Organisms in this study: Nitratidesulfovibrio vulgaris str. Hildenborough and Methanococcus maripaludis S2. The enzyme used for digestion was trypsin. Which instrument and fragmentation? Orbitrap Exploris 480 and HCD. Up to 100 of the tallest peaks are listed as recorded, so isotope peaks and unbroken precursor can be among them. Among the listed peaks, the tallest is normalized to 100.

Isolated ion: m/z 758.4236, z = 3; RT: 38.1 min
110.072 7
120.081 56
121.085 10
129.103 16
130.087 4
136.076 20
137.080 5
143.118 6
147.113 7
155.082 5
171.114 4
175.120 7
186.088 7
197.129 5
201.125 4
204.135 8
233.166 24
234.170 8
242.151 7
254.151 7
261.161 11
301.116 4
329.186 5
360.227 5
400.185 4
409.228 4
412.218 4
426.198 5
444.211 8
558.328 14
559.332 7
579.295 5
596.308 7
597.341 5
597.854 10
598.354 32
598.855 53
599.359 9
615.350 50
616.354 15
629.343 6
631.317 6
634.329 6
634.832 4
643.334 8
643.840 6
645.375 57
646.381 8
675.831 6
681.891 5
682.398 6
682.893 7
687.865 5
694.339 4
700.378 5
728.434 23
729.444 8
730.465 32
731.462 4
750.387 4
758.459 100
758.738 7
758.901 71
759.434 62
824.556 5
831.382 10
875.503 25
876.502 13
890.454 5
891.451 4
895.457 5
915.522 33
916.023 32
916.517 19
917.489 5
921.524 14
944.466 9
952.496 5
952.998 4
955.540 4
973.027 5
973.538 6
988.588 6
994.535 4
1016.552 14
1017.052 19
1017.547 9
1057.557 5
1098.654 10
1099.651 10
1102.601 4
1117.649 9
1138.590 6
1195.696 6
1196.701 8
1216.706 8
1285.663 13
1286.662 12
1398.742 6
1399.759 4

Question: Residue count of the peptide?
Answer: Its length is 23 residues.

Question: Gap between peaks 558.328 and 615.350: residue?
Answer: The distance between the peaks is 57.022, which fits the residue mass of glycine (G), 57.021.

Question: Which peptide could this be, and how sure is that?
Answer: AGLSDPSRPIGSFIFLGPTGVGK, 99%

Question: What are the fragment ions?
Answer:
147.113,y1
204.135,y2
360.227,y4
558.328,y6
615.350,y7
728.434,y8
875.503,y9
988.588,y10
915.522,y18++
973.027,y19++
1016.552,y20++
242.151,b3
329.186,b4
444.211,b5
994.535,b10
1138.590,b12
1285.663,b13
643.334,b13++
1398.742,b14
129.103,y1-H2O
130.087,y1-NH3
597.341,y7-H2O
1117.649,y11-H2O
426.198,b5-H2O
634.329,b13-H2O++
412.218,internal PTGVG
120.081,imm(F)
121.085,imm(F) isotope
559.332,y6 isotope
616.354,y7 isotope
634.832,b13-H2O++ isotope
643.840,b13++ isotope
729.444,y8 isotope
876.502,y9 isotope
916.023,y18++ isotope
916.517,y18++ 2nd isotope
973.538,y19++ isotope
1017.052,y20++ isotope
1017.547,y20++ 2nd isotope
1286.662,b13 isotope

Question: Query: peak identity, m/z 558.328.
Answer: Assignment for m/z 558.328: y6, i.e. the last 6 residues (PTGVGK), charge 1+.

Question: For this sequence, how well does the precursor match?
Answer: The deviation from the calculated m/z of 758.4145 is +12.0 ppm.

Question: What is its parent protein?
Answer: Chaperone protein ClpB (clpB, Q72AW6, Nitratidesulfovibrio vulgaris), residues 594 to 616.